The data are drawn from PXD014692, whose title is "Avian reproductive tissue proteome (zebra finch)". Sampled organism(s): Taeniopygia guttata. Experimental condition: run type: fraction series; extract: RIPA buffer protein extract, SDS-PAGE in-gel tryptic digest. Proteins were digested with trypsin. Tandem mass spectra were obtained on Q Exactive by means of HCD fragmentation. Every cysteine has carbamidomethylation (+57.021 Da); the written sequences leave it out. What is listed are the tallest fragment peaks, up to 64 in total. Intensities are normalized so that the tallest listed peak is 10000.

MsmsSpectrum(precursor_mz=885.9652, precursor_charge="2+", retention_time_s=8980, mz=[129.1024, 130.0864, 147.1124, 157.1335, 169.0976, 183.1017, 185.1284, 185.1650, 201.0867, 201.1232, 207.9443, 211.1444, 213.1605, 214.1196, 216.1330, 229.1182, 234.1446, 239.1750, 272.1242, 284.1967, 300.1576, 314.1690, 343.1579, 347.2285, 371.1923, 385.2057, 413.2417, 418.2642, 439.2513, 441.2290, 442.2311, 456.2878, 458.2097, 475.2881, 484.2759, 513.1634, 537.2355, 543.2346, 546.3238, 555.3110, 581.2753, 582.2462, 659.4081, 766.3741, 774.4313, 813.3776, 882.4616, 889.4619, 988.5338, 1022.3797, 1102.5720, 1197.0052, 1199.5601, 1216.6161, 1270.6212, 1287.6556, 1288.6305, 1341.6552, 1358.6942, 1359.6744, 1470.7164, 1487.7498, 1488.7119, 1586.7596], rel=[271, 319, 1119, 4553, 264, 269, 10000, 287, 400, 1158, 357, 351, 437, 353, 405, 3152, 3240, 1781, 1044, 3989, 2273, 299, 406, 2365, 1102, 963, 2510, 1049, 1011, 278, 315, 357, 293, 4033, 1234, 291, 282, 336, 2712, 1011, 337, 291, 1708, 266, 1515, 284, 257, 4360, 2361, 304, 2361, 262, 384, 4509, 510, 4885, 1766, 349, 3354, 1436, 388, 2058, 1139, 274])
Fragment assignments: 147.1124: y1 +K | 234.1446: y2 +S | 347.2285: y3 +L | 418.2642: y4 +A | 475.2881: y5 +G | 546.3238: y6 +A | 659.4081: y7 +L | 774.4313: y8 +D | 889.4619: y9 +D | 988.5338: y10 +V | 1102.5720: y11 +N | 1216.6161: y12 +N | 1287.6556: y13 +A | 1358.6942: y14 +A | 1487.7498: y15 +E | 185.1284: b2 +AL | 284.1967: b3 +V | 413.2417: b4 +E | 484.2759: b5 +A | 555.3110: b6 +A | 882.4616: b9 +NNV | 129.1024: y1-H2O | 130.0864: y1-NH3 | 216.1330: y2-H2O | 1270.6212: y13-NH3 | 1341.6552: y14-NH3 | 1470.7164: y15-NH3 | 766.3741: b8-NH3 | 157.1335: a2 | 185.1650: internal LV-CO | 201.0867: internal EA | 201.1232: internal LS | 213.1605: internal LV | 214.1196: internal NV | 229.1182: internal VE | 272.1242: internal EAA | 300.1576: internal VEA | 371.1923: internal VEAA
Assignment: ALVEAANNVDDLAGALSK (confidence 99%)
Modifications: none
Formula: C75H127N21O28
Explained intensity: 84%
Bond coverage: 16 of 17
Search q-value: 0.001
Order not shown by the fragments: A1-L2